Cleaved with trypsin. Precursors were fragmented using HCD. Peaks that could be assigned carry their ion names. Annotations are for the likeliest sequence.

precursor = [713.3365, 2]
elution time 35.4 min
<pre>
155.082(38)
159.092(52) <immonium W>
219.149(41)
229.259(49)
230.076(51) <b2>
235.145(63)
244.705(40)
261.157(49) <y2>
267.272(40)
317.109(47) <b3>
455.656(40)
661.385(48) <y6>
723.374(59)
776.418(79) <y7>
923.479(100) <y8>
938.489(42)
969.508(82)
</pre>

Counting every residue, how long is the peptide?
Length: 12 residues.

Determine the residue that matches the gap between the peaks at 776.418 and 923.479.
Peak-to-peak difference 147.061; matches phenylalanine (F), residue mass 147.068.

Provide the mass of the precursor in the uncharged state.
Neutral mass = 2 × (m/z − 1.00728) = 1424.658 Da.

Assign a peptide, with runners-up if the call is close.
DNSWFDVSTINK
Probability: 0.99
Next best: none found

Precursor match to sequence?
m/z (calc) = 713.3359; error = +0.9 ppm.